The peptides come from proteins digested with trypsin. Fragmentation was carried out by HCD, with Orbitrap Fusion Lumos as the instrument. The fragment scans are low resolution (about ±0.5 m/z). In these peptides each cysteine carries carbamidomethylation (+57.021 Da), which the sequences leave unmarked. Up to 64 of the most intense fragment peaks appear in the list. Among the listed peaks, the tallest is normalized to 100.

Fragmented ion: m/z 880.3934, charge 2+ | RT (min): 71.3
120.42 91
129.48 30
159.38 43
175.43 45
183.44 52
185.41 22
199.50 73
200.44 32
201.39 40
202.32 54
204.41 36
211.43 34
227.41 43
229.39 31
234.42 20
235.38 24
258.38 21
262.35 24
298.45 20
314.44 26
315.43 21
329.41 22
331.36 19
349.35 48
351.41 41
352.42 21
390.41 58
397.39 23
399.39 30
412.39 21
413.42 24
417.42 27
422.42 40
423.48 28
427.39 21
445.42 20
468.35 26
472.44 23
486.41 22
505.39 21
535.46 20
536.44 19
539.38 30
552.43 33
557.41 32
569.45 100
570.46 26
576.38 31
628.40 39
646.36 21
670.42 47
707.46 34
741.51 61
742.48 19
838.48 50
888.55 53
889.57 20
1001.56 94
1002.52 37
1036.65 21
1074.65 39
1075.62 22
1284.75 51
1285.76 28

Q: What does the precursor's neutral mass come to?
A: 1758.772 Da, obtained as 2 × (m/z − 1.00728).

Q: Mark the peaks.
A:
mz,ion
175.43,y1 +R
390.41,y4 +SGA
505.39,y5 +D
576.38,y6 +A
707.46,y7 +M
838.48,y8 +M
1001.56,y9 +Y
298.45,b3 +[-17.0265]-QVS
445.42,b4 +F
646.36,b6 +NS
427.39,b4-H2O
628.40,b6-H2O
741.51,b7-H2O
1036.65,b9-NH3
417.42,a4
120.42,immonium F
1002.52,y9 13C

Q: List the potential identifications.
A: [-17.0265]-QVSFNSIYMMADSGAR
Reliability: almost certain

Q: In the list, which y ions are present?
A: y1, y4, y5, y6, y7, y8 and y9.